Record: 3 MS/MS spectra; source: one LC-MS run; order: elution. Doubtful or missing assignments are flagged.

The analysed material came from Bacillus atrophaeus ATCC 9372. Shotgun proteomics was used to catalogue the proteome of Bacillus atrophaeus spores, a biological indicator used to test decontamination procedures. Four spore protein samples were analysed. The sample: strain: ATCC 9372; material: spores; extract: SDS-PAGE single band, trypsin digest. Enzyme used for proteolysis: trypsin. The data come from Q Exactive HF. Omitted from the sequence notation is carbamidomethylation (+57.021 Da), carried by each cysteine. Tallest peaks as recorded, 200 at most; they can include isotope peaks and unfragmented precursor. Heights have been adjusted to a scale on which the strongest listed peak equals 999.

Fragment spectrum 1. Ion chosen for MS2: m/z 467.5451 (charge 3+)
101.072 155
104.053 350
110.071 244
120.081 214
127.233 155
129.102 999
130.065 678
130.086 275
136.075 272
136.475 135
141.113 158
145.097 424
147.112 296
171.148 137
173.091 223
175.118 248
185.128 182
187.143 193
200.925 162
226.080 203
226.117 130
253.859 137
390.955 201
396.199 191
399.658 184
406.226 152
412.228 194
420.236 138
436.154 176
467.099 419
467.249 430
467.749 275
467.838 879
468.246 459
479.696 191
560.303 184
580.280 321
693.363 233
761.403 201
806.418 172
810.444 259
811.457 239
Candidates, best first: not identified
Observed mass: 1399.613 Da

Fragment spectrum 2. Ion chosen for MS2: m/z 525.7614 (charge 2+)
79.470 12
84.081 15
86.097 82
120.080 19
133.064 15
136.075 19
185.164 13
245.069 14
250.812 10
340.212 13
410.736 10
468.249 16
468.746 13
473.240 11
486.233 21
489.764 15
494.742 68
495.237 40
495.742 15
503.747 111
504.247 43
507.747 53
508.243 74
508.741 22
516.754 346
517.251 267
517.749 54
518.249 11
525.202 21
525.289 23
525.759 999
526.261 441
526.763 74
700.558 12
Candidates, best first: no confident match
Observed mass: 1049.508 Da

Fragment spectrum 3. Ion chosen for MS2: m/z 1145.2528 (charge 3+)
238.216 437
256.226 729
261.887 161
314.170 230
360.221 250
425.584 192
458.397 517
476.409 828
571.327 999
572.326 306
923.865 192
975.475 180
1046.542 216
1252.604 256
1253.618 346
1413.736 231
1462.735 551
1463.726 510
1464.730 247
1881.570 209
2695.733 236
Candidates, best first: no reliable match
Observed mass: 3432.737 Da